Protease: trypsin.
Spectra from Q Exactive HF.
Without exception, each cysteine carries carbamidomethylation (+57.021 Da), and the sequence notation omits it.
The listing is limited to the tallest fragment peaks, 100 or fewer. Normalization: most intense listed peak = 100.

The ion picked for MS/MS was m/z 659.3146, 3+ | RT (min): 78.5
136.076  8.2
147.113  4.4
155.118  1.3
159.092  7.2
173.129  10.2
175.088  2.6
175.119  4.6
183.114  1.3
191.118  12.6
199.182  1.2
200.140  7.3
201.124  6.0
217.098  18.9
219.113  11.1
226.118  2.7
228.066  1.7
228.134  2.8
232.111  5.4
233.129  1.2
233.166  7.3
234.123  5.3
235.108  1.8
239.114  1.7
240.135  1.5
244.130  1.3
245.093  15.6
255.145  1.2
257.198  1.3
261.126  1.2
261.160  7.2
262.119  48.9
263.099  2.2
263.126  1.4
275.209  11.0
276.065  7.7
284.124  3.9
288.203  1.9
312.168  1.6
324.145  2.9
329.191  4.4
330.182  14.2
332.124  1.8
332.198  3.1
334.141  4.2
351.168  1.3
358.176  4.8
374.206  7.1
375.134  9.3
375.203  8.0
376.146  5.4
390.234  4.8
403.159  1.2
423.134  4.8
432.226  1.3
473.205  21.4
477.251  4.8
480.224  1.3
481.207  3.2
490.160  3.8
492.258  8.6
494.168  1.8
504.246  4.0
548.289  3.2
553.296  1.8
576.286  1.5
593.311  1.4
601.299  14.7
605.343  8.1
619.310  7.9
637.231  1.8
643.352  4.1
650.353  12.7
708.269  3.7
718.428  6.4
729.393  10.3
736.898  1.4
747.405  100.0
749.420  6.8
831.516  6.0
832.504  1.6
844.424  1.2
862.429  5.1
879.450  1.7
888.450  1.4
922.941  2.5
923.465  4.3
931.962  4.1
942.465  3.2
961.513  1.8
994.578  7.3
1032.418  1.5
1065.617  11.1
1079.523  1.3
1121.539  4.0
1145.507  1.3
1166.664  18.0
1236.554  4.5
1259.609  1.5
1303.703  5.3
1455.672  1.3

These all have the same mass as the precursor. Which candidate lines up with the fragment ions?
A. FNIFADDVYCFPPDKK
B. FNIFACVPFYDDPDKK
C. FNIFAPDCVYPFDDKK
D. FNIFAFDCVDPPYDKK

It is D, FNIFAFDCVDPPYDKK. The matched b and y ions number 6 for A, 7 for B, 6 for C and 14 for D.

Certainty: 99%
What each peak is: y1 = 147.113 | y2 = 275.209 | y3 = 390.234 | y4 = 553.296 | y5 = 650.353 | y6 = 747.405 | y6^2 = 374.206 | y7 = 862.429 | y8 = 961.513 | y9 = 1121.539 | y10 = 1236.554 | b2 = 262.119 | b3 = 375.203 | b5 = 593.311 | y2-H2O = 257.198 | y6-H2O = 729.393 | y7-H2O = 844.424 | b2-NH3 = 245.093 | b3-NH3 = 358.176 | b5-NH3 = 576.286 | a2 = 234.123 | int. FA-CO = 191.118 | int. NI-CO = 200.140 | int. FA = 219.113 | int. NI = 228.134 | int. PY-CO = 233.129 | int. IF-CO = 233.166 | int. DK = 244.130 | int. PY = 261.126 | int. IF = 261.160 | int. DC = 276.065 | int. IFA = 332.198 | int. AFD = 334.141 | int. DCV = 375.134 | int. FDC = 423.134 | int. DPPY = 473.205 | int. FAFD = 481.207 | int. DCVD = 490.160 | int. AFDC = 494.168 | int. PYDK = 504.246 | int. PPYDK = 601.299 | immonium Y = 136.076